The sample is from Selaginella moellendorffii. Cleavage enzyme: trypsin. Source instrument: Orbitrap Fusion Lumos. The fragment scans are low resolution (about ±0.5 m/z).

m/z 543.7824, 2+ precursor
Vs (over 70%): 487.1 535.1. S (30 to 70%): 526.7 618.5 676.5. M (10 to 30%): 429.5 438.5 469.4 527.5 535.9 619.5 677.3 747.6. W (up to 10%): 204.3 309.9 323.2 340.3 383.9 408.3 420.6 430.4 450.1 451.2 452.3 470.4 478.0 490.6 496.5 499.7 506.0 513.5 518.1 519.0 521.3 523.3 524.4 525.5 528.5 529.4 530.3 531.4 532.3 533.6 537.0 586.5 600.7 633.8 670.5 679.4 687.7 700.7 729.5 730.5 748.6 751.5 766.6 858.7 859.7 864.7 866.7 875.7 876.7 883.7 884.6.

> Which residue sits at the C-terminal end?
It is lysine (K).

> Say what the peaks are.
y2	204.3
b3-NH3	323.2
b3	340.3
y4	408.3
y8-H2O++	429.5
y8++	438.5
b4-NH3	452.3
b4	469.4
b4 iso1	470.4
y9++	487.1
p-H2O++	535.1
y6	618.5
y6 iso1	619.5
b6	679.4
y7-H2O	729.5
y7	747.6
y7 iso1	748.6
y8	875.7
y8 iso1	876.7

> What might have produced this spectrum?
NPQEPLGFGK, probability 0.99

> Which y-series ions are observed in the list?
y2, y4, y6, y7, y8 and y9.

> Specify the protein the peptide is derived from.
Phospholipase A1 (SELMODRAFT_113737, D8SCT0), residues 202 to 211 (shared; other genes: 1).